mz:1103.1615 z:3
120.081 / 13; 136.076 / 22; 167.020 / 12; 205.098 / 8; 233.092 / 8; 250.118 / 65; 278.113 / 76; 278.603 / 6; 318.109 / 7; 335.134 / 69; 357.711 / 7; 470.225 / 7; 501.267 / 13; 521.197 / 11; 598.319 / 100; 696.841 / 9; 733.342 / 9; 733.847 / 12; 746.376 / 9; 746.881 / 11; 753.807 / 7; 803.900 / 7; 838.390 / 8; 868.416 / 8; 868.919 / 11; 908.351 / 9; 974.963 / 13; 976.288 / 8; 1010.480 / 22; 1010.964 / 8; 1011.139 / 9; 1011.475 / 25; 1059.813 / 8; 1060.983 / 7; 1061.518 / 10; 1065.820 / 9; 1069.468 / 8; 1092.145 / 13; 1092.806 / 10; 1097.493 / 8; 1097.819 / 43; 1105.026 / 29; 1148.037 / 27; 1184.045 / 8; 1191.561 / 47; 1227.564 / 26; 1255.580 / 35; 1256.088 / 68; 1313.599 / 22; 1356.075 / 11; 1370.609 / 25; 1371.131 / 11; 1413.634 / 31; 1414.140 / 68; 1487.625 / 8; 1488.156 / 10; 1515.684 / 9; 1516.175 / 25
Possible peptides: {"NYGFSNDGASSSTANVEDVHARTAEEPPQEK": "probable"}
Mods: none | Formula: C137H207N41O55 | Protein match: 17S U2 SnRNP complex component HTATSF1 (HTATSF1, O43719) | Taxon: Homo sapiens | Order not fixed by the main ion series: N1-Y2, S5-D7, G8-A9, S11-T13, N15-V16, H20-E26, P28-K31
Annotated peaks: immonium F = 120.081; immonium Y = 136.076; internal GF = 205.098; a2 = 250.118; b2 = 278.113; b3-NH3 = 318.109; b3 = 335.134; y4 = 501.267; y5 = 598.319; y12++ = 696.841; y13++ = 746.376; y13++ M+1 = 746.881; y14++ = 803.900; y7-H2O = 838.390; y15++ = 868.416; y15++ M+1 = 868.919; b9-H2O = 908.351; y17++ = 974.963; y18++ = 1010.480; y9-NH3 = 1011.475; prec-NH3+++ = 1097.493; y21++ = 1148.037; y22++ = 1191.561; y24++ = 1255.580; y24++ M+1 = 1256.088; y27++ = 1413.634; y27++ M+1 = 1414.140; y29++ = 1515.684; y29++ M+1 = 1516.175

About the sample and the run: The material is from Homo sapiens. Experimental condition: method: Q Exactive, LC-MS/MS. Fragmentation technique: HCD.